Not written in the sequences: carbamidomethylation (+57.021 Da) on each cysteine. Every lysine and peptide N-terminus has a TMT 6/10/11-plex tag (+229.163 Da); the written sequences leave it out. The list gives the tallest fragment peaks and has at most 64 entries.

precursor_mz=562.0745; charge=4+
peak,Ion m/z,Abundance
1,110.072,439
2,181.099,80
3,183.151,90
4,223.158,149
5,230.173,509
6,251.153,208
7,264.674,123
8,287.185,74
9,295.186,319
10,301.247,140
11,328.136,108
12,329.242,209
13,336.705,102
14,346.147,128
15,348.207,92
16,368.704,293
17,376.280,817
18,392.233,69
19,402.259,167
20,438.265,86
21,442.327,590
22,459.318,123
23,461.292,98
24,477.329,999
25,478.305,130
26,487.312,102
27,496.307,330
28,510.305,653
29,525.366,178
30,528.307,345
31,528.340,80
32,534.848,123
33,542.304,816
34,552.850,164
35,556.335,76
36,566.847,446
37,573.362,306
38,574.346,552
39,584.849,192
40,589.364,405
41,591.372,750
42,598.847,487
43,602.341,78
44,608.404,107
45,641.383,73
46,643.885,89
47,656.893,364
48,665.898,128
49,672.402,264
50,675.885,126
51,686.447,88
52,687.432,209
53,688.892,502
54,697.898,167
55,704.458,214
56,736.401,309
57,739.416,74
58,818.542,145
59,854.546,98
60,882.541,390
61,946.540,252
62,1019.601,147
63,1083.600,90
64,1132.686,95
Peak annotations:
  110.072 immonium H
  223.158 internal LH-CO
  230.173 tag ion
  251.153 internal LH
  287.185 y(3)-H2O^2+
  301.247 a(1)
  328.136 internal PTM[Oxidation]-H2O
  329.242 b(1)
  346.147 internal PTM[Oxidation]
  348.207 internal PLH
  376.280 y(1)
  442.327 b(2)
  459.318 y(2)-H2O
  461.292 internal PLHL
  477.329 y(2)
  542.304 b(7)^2+
  573.362 y(3)-H2O
  574.346 y(3)-NH3
  591.372 y(3)
  598.847 b(8)^2+
  686.447 y(4)-H2O
  687.432 y(4)-NH3
  688.892 b(10)-H2O^2+
  697.898 b(10)^2+
  704.458 y(4)
  736.401 b(4)
  946.540 b(6)
  1083.600 b(7)
Leading candidate: VLMM[Dioxidation]PLHLPTM[Oxidation]LNTK (75%); VLM[Dioxidation]MPLHLPTM[Oxidation]LNTK (10%)
Same sequence; the site is what is uncertain.
Protein match: Uroporphyrinogen decarboxylase (URO-D) domain-containing protein (Dhaf_0721, B8FVZ9)
Organism: Desulfitobacterium hafniense
Observed mass: 2244.269 Da

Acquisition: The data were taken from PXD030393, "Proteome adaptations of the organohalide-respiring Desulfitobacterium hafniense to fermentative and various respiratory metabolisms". The sample derives from Desulfitobacterium hafniense DCB-2. Conditions of this sample: strain: DCB-2; material: cells; extract: OFF-Gel peptide fraction; fraction: 12. Proteins were digested with trypsin. Note that the data were acquired on Orbitrap Fusion Lumos with HCD fragmentation.